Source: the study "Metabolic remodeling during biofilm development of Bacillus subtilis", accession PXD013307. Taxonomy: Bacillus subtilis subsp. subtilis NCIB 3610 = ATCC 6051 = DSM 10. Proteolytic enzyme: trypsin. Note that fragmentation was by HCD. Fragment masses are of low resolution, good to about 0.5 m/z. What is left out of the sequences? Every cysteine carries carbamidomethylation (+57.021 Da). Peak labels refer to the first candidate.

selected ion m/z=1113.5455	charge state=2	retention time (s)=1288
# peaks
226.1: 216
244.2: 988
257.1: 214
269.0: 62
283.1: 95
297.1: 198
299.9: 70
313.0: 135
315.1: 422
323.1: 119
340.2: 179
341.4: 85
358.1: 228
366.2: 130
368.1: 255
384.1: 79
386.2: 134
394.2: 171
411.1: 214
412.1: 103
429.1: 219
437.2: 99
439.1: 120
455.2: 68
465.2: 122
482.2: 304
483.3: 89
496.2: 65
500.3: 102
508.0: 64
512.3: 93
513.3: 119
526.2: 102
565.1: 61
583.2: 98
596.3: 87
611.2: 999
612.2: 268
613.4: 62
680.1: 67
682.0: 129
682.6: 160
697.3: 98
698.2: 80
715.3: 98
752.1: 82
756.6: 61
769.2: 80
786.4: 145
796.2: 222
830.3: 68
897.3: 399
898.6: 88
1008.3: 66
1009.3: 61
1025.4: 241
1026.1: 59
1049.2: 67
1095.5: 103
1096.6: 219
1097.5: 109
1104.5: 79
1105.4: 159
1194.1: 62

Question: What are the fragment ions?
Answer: 244.2 y2 | 315.1 y3 | 386.2 y4 | 611.2 y6 | 796.2 y8 | 897.3 y9 | 1025.4 y10 | 1096.6 y11 | 756.6 y15++ | 257.1 b3 | 358.1 b4 | 429.1 b5 | 500.3 b6 | 715.3 b8 | 786.4 b9 | 226.1 y2-H2O | 297.1 y3-H2O | 368.1 y4-H2O | 496.2 y5-H2O | 340.2 b4-H2O | 411.1 b5-H2O | 482.2 b6-H2O | 596.3 b7-H2O | 697.3 b8-H2O | 769.2 b9-NH3 | 1104.5 parent-H2O++ | 483.3 b6-H2O isotope | 612.2 y6 isotope | 1097.5 y11 isotope

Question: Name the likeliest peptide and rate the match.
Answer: GQATAANTATENAQTNAPQAAPK (99%)

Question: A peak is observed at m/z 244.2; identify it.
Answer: Ion y2 is the peak at m/z 244.2: the last 2 residues (PK), charge 1+.